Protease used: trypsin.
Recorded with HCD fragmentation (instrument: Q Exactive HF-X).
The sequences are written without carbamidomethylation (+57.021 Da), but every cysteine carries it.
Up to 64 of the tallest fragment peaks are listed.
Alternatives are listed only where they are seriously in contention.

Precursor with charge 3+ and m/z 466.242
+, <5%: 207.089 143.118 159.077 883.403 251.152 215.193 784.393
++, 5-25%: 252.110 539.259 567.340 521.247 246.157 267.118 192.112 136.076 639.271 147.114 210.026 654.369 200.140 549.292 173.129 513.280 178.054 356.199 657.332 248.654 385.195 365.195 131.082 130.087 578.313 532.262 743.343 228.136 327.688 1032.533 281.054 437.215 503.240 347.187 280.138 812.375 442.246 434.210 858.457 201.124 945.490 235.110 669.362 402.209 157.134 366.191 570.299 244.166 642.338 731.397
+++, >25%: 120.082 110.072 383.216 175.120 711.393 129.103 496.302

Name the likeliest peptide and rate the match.
HNLSSFGSALHAR
Confidence: 99%
Alternative assignments: -

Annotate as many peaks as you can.
mz,ion
110.072,imm H
120.082,imm F
131.082,internal-SA-CO
159.077,internal-SA
173.129,internal-LS-CO
175.120,y1
192.112,y3(2+)
200.140,internal-NL-CO
201.124,internal-LS
228.136,internal-NL
235.110,internal-SF
246.157,y2
248.654,y4(2+)
251.152,internal-LH
252.110,b2
327.688,y6(2+)
347.187,b3-H2O
356.199,y7(2+)
365.195,b3
366.191,y3-NH3
383.216,y3
434.210,b4-H2O
496.302,y4
521.247,b5-H2O
539.259,b5
567.340,y5
654.369,y6
711.393,y7
743.343,b7
812.375,b8-H2O
858.457,y8
883.403,b9-H2O
945.490,y9
1032.533,y10

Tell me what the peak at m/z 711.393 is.
The peak at m/z 711.393 belongs to y7, i.e. the last 7 residues (GSALHAR), charge 1+.

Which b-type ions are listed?
b2, b3, b5 and b7.